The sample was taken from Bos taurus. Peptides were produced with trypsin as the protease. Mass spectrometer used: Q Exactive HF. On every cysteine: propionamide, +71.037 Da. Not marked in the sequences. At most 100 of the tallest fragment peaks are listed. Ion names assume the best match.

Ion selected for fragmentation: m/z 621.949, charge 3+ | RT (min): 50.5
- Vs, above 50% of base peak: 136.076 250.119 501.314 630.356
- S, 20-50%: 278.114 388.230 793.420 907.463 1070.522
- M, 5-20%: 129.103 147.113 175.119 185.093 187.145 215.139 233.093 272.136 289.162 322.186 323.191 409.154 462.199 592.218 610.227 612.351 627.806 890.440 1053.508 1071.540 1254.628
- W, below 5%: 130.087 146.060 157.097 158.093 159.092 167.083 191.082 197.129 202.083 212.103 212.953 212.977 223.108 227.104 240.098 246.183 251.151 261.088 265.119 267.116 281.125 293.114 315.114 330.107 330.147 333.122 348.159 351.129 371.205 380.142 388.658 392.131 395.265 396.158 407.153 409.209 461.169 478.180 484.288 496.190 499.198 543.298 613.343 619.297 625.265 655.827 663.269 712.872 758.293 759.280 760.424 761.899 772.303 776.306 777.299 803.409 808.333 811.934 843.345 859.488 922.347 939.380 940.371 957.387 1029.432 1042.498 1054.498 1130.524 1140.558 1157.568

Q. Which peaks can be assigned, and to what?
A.
ion	m/z
imm. Y	136.076
a2	250.119
y5	630.356
y4	501.314
y3	388.230
b2	278.114
y7	907.463
y6	793.420
y8	1070.522
y2	289.162
b3	409.154
y1	175.119
int NPSY	462.199
b5	610.227
y7-NH3	890.440
b5-H2O	592.218
y10^2	627.806
y8-NH3	1053.508
y2-NH3	272.136
int PS	185.093
y5-H2O	612.351
b2-NH3	261.088
y10-NH3^2	619.297
y9	1157.568
b4-H2O	478.180
b4	496.190
int YE	293.114
b7-H2O	776.306
int SN	202.083
int PS-CO	157.097
int PS-H2O	167.083
int MSN-H2O	315.114
int MSN	333.122
int NP	212.103
y3-NH3	371.205
int YE-CO	265.119
int PSYNY	625.265
int NYE	407.153
b3-NH3	392.131
y4-NH3	484.288
y1-NH3	158.093

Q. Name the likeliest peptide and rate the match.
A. NYMSNPSYNYEIVNR (confidence 99%)

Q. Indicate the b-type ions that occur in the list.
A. b2, b3, b4 and b5.

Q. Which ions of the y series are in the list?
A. y1, y2, y3, y4, y5, y6, y7, y8, y9 and y10.

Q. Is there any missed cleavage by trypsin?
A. None were missed.

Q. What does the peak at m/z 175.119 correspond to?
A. You are looking at y1 at m/z 175.119, which corresponds to the last residue (R), charge 1+.